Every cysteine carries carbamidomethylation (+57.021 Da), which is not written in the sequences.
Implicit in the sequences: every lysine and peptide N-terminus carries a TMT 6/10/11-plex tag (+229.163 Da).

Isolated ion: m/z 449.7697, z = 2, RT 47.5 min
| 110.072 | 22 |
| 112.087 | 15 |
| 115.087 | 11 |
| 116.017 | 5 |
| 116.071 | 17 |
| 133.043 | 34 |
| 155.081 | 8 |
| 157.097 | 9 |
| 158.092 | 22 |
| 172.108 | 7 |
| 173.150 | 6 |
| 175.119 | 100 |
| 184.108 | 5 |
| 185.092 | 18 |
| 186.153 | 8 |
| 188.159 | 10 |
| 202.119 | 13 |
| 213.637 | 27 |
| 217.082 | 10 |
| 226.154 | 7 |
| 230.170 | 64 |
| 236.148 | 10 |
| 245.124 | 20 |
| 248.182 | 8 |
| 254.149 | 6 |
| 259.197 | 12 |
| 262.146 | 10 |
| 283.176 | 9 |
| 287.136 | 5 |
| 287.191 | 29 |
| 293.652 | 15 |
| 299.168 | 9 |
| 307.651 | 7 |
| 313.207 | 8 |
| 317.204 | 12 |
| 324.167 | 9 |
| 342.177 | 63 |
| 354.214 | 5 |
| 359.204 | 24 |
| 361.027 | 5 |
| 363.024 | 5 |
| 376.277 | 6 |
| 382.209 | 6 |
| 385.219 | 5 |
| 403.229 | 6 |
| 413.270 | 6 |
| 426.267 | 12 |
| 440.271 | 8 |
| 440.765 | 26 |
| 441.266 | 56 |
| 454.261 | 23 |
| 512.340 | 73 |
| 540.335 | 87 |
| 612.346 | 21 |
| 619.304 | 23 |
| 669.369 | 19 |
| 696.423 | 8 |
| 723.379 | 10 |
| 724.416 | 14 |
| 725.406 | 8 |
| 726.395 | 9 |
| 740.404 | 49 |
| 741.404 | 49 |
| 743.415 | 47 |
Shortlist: {"GPGVPSR": "high, 90%"}
Theoretical neutral mass: 897.5235 Da | Precursor error: +1.5 ppm | Backbone bonds with an ion: 4 of 6 | Measured neutral mass: 897.525 Da | Cleavage: one end was not made by the enzyme | Stretches of unproven order: P2-G3, P5-S6
Matched peaks:
| 110.072 | 22 | (unassigned)
| 112.087 | 15 | (immonium R-17)
| 115.087 | 11 | (unassigned)
| 116.017 | 5 | (unassigned)
| 116.071 | 17 | (unassigned)
| 133.043 | 34 | (unassigned)
| 155.081 | 8 | (unassigned)
| 157.097 | 9 | (unassigned)
| 158.092 | 22 | (y1-17)
| 172.108 | 7 | (unassigned)
| 173.150 | 6 | (unassigned)
| 175.119 | 100 | (y1)
| 184.108 | 5 | (unassigned)
| 185.092 | 18 | (unassigned)
| 186.153 | 8 | (unassigned)
| 188.159 | 10 | (unassigned)
| 202.119 | 13 | (unassigned)
| 213.637 | 27 | (unassigned)
| 217.082 | 10 | (unassigned)
| 226.154 | 7 | (unassigned)
| 230.170 | 64 | (tag ion)
| 236.148 | 10 | (unassigned)
| 245.124 | 20 | (y2-17)
| 248.182 | 8 | (unassigned)
| 254.149 | 6 | (internal-PGV)
| 259.197 | 12 | (a1)
| 262.146 | 10 | (unassigned)
| 283.176 | 9 | (unassigned)
| 287.136 | 5 | (unassigned)
| 287.191 | 29 | (b1)
| 293.652 | 15 | (unassigned)
| 299.168 | 9 | (unassigned)
| 307.651 | 7 | (unassigned)
| 313.207 | 8 | (unassigned)
| 317.204 | 12 | (unassigned)
| 324.167 | 9 | (unassigned)
| 342.177 | 63 | (y3-17)
| 354.214 | 5 | (unassigned)
| 359.204 | 24 | (y3)
| 361.027 | 5 | (unassigned)
| 363.024 | 5 | (unassigned)
| 376.277 | 6 | (unassigned)
| 382.209 | 6 | (unassigned)
| 385.219 | 5 | (unassigned)
| 403.229 | 6 | (unassigned)
| 413.270 | 6 | (a3)
| 426.267 | 12 | (unassigned)
| 440.271 | 8 | (unassigned)
| 440.765 | 26 | (p-18(2+))
| 441.266 | 56 | (b3)
| 454.261 | 23 | (unassigned)
| 512.340 | 73 | (a4)
| 540.335 | 87 | (b4)
| 612.346 | 21 | (y6)
| 619.304 | 23 | (unassigned)
| 669.369 | 19 | (unassigned)
| 696.423 | 8 | (a6)
| 723.379 | 10 | (unassigned)
| 724.416 | 14 | (b6)
| 725.406 | 8 | (unassigned)
| 726.395 | 9 | (unassigned)
| 740.404 | 49 | (unassigned)
| 741.404 | 49 | (unassigned)
| 743.415 | 47 | (unassigned)

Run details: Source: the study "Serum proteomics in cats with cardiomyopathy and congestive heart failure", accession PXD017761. Sample organism: Felis catus. Experimental condition: material: serum. Digestion was done with trypsin. Instrument of acquisition: Q Exactive.